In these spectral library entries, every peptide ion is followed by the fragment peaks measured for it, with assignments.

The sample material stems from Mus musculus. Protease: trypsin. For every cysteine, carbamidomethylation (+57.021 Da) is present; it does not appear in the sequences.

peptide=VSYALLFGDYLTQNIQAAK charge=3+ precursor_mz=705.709
{110.072, 4}
{120.081, 100} = immonium F
{129.102, 22} = y1-H2O
{130.065, 5}
{130.087, 9} = y1-NH3
{133.043, 4}
{136.076, 70} = immonium Y
{147.113, 15} = y1
{159.091, 12}
{159.113, 5} = a2
{173.129, 10}
{175.119, 6}
{185.128, 5} = int AL
{187.108, 5} = b2
{199.180, 7} = int LL-CO
{200.139, 5} = y2-H2O
{201.123, 7} = y2-NH3
{207.113, 24} = int YA-CO
{218.150, 7} = y2
{226.119, 6}
{227.176, 9} = int LL
{228.135, 5} = int NI
{230.113, 6} = int TQ
{233.165, 43}
{235.107, 12} = int YA
{243.110, 4} = int QN
{243.145, 7}
{251.102, 6} = int SY
{261.159, 13}
{263.103, 6}
{283.144, 6}
{289.188, 10} = y3
{298.140, 4}
{298.213, 4} = int ALL
{320.123, 10} = int FGD
{322.140, 12} = int SYA
{332.161, 8} = b3-H2O
{344.157, 4} = int TQN
{348.193, 6} = int YAL
{350.134, 10}
{376.185, 5}
{389.253, 7}
{393.221, 6}
{400.222, 5} = y4-NH3
{417.256, 8}
{421.209, 7} = b4
{435.222, 11} = int SYAL
{502.336, 7}
{516.286, 4} = b5-H2O
{530.316, 9}
{534.296, 5} = b5
{548.310, 6}
{644.374, 16} = y6
{647.382, 5} = b6
{649.404, 12}
{718.389, 9}
{755.409, 6} = y7-NH3
{762.493, 13}
{772.432, 12} = y7
{873.479, 36} = y8
{875.581, 10}
{876.574, 10}
{966.498, 4} = b9
{986.568, 9} = y9
Confidence: very strong, 99%

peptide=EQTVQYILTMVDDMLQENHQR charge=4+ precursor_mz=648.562
{101.072, 17} = immonium Q
{104.053, 39} = immonium M
{120.081, 18}
{129.066, 20}
{136.076, 100} = immonium Y
{157.097, 29}
{173.128, 20} = int TV-CO
{175.119, 30} = y1
{187.144, 14} = int LT-CO
{197.128, 14} = int LT-H2O
{199.180, 11}
{201.123, 14} = int TV
{203.121, 24}
{205.100, 43} = int TM-CO
{215.139, 15} = int LT
{228.134, 9} = int VQ
{233.095, 38} = int TM
{240.098, 31} = b2-H2O
{249.159, 16}
{258.108, 18} = b2
{264.134, 10} = int QY-CO
{292.129, 15} = int QY
{303.177, 33} = y2
{323.136, 24}
{328.168, 24}
{329.182, 16} = int QTV
{330.128, 24} = int VDD
{341.145, 38} = b3-H2O
{362.100, 16} = int DDM
{394.207, 20}
{412.217, 14}
{422.203, 19}
{440.217, 52} = b4-H2O
{458.227, 10} = b4
{461.164, 11}
{492.250, 10}
{528.255, 19} = y8^2
{554.279, 37} = y4
{568.271, 21} = b5-H2O
{585.771, 24} = y9^2
{586.279, 42} = b5
{603.278, 10}
{643.282, 49} = y10^2
{683.321, 58} = y5
{684.311, 24}
{692.817, 99} = y11^2
{714.313, 9}
{731.336, 56} = b6-H2O
{732.329, 20}
{749.346, 62} = b6
{758.337, 61} = y12^2
{794.354, 16} = y6-NH3
{800.351, 14} = y13-NH3^2
{808.861, 66} = y13^2
{811.380, 90} = y6
{844.420, 16} = b7-H2O
{856.393, 18} = y14-H2O^2
{862.432, 17} = b7
{865.403, 44} = y14^2
{924.463, 59} = y7
{1055.506, 34} = y8
{1170.525, 30} = y9
{1285.557, 58} = y10
{1384.622, 28} = y11
Confidence: very strong, 99%

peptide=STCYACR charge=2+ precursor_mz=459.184
{101.071, 5}
{102.055, 4}
{110.072, 33}
{112.087, 3} = immonium R-NH3
{116.071, 34}
{119.082, 6}
{129.066, 5}
{129.102, 27}
{130.086, 8}
{133.043, 34} = immonium C(cam)
{136.076, 8} = immonium Y
{141.066, 3}
{143.081, 24}
{147.113, 13}
{158.092, 6} = y1-NH3
{159.077, 8}
{161.092, 27} = a2
{166.061, 16}
{171.077, 7} = b2-H2O
{173.091, 3}
{175.119, 25} = y1
{183.113, 4}
{189.087, 14} = b2
{196.090, 6}
{201.122, 4}
{212.102, 4}
{221.103, 5}
{223.155, 3}
{226.118, 5}
{240.097, 8}
{241.112, 13}
{244.165, 12}
{251.150, 3}
{252.080, 18}
{262.086, 4}
{269.107, 50}
{279.079, 5}
{296.106, 12}
{318.123, 7} = y2-NH3
{324.101, 3}
{325.666, 6}
{331.110, 8} = b3-H2O
{335.150, 11} = y2
{341.218, 16}
{356.139, 6}
{365.142, 9} = y5^2
{385.192, 3}
{389.165, 5}
{394.196, 6}
{395.139, 5} = int CYA
{404.674, 3}
{406.187, 42} = y3
{416.678, 3}
{457.288, 3}
{528.330, 3}
{553.270, 3}
{569.249, 67} = y4
{632.313, 4}
{633.302, 4}
{638.268, 3}
{650.325, 100}
{659.361, 4}
{712.259, 5} = y5-NH3
{729.280, 74} = y5
Confidence: very strong, 99%

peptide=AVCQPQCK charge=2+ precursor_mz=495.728
{101.071, 6} = immonium Q
{110.071, 14}
{112.087, 5}
{129.102, 40} = y1-H2O
{130.087, 12} = y1-NH3
{131.118, 23}
{133.043, 33} = immonium C(cam)
{141.066, 6}
{143.118, 80} = a2
{147.112, 21} = y1
{159.076, 31}
{171.113, 22} = b2
{175.119, 21}
{178.065, 18}
{187.072, 14}
{187.144, 8}
{198.085, 5}
{203.122, 17}
{225.123, 10}
{226.118, 9}
{242.149, 15}
{256.093, 6}
{272.069, 5}
{275.207, 5}
{289.097, 28}
{307.143, 21} = y2
{331.143, 10} = b3
{347.651, 7}
{360.233, 5}
{378.197, 6}
{380.701, 30}
{386.149, 9} = int CQP
{388.292, 5}
{390.208, 7}
{402.708, 8}
{410.674, 10} = y6^2
{430.199, 20}
{438.238, 22}
{443.224, 20}
{477.264, 9}
{478.233, 8}
{486.253, 9}
{486.747, 13}
{491.256, 14}
{524.333, 5}
{532.255, 100} = y4
{562.293, 8}
{587.288, 5}
{620.297, 20}
{642.299, 11}
{643.288, 18} = y5-NH3
{660.313, 5} = y5
{663.342, 9}
{673.328, 5}
{731.333, 8}
{747.392, 5}
{749.341, 68}
{760.391, 21}
{775.448, 5}
{803.318, 7} = y6-NH3
{804.414, 18}
{820.343, 37} = y6
{860.377, 16}
{877.400, 9}
Confidence: very strong, 99%